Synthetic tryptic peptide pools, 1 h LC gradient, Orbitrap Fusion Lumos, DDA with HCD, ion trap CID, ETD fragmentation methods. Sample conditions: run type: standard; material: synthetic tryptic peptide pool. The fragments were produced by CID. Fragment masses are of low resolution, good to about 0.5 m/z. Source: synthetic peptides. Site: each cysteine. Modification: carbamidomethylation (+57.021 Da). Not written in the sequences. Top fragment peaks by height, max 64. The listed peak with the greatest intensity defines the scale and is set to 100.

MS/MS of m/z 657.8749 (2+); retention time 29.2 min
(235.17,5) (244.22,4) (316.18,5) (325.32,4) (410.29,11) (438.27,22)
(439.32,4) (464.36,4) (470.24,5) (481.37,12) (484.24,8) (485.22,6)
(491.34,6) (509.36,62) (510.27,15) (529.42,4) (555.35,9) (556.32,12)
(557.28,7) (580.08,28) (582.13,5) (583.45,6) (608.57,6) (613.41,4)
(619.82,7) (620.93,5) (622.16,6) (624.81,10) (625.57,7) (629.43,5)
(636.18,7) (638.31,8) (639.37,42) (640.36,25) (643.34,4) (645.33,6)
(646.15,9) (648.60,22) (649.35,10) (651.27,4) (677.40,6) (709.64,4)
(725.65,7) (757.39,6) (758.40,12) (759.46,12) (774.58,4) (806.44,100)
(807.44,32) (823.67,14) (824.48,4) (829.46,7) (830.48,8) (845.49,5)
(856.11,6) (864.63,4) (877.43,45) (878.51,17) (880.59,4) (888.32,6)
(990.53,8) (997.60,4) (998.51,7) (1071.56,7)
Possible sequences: {"VGPALAPAPAPEPK": "confident"}
Modifications: none
Chemical formula: C61H99N15O17
Monoisotopic mass: 1313.7343 Da
Precursor mass error: +0.7 ppm
Assignments: 244.22 (y_2), 325.32 (b_4), 410.29 (a_5), 438.27 (b_5), 470.24 (y_4), 481.37 (a_6), 491.34 (b_6-H2O), 509.36 (b_6), 510.27 (b_6 13C), 580.08 (y_12^2), 638.31 (y_6), 677.40 (b_8), 774.58 (b_9), 806.44 (y_8), 807.44 (y_8 13C), 845.49 (b_10), 877.43 (y_9), 878.51 (y_9 13C), 990.53 (y_10), 1071.56 (b_12)